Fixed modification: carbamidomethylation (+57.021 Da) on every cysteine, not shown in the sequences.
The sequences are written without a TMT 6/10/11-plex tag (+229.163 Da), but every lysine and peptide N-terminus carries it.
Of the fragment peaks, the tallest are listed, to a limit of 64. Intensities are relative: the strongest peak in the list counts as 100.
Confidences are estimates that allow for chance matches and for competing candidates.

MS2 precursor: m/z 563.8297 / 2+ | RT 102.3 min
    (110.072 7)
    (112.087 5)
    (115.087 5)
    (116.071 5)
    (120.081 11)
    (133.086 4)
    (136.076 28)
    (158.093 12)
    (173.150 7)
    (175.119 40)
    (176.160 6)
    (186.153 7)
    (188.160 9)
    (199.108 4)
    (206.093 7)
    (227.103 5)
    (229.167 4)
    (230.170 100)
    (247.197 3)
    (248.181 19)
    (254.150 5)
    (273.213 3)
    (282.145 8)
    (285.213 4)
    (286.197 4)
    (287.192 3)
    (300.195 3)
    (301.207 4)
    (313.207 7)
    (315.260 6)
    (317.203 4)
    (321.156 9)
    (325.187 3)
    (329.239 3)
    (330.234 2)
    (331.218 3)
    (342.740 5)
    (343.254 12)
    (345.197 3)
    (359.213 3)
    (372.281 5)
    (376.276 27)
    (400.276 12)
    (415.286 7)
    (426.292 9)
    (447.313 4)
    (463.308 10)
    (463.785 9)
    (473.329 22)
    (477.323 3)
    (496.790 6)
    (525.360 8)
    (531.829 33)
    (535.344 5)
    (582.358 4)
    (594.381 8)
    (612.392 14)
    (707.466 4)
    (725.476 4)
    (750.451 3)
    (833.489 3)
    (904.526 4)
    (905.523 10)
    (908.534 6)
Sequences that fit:
- M[Oxidation]LVSLYR [0.90]
Molecular formula: C48[13C]4H88N11[15N]O13S; Explained intensity: 44%; Backbone bonds with an ion: 2 of 6; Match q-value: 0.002; Measured neutral mass: 1125.645 Da
Peaks accounted for: 112.087: R-NH3 immonium | 136.076: Y immonium | 158.093: y1-NH3 | 175.119: y1 | 230.170: tag ion | 321.156: y2-NH3 | 426.292: b2-CH4SO | 525.360: b3-CH4SO | 531.829: p-CH4SO++ | 612.392: b4-CH4SO | 725.476: b5-CH4SO | 750.451: y6

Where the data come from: Enzymatic digestion was performed using trypsin. The mass spectrometer used was Q Exactive HF, with HCD as the fragmentation method.